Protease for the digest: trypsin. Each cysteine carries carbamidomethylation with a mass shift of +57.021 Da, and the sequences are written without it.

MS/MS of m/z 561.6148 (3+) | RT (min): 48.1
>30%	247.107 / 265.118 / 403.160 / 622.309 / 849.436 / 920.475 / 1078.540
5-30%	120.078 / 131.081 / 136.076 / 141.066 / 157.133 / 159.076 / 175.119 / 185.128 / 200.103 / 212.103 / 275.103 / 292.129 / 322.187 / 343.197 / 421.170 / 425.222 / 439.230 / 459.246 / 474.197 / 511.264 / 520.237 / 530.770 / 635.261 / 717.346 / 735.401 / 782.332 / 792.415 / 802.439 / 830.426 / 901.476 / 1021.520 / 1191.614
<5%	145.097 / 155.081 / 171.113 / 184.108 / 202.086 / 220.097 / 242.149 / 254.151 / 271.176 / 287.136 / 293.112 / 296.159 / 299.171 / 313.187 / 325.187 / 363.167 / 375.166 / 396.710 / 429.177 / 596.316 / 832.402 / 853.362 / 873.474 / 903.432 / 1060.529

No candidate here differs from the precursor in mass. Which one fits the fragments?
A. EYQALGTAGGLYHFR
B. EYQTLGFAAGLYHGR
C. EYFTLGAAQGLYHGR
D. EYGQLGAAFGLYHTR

EYQALGTAGGLYHFR, choice A.

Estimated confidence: high, 99%
Peak assignments:
  120.078 immonium F
  131.081 int(GT-CO)
  136.076 immonium Y
  141.066 int(GT-H2O)
  157.133 int(AL-CO)
  159.076 int(GT)
  171.113 int(LG)
  175.119 y1
  185.128 int(AL)
  200.103 int(QA)
  242.149 int(ALG)
  265.118 a2
  275.103 b2-H2O
  287.136 int(GTAG)
  292.129 int(YQ)
  293.112 b2
  299.171 int(AGGL)
  313.187 int(QAL)
  322.187 y2
  343.197 int(ALGT)
  363.167 int(YQA)
  396.710 y6++
  403.160 b3-H2O
  421.170 b3
  425.222 y7++
  459.246 y3
  474.197 b4-H2O
  511.264 y9++
  530.770 y10-H2O++
  596.316 y11++
  622.309 y4
  792.415 y6
  832.402 y7-NH3
  849.436 y7
  920.475 y8
  1021.520 y9
  1060.529 y10-H2O
  1078.540 y10
Likely interfering peptide: CFRPVGLAFDSEER/3 at m/z 561.60, with y4 520.237, y5 635.261, b6 717.346, y6 782.332, y7 853.362, b8 901.476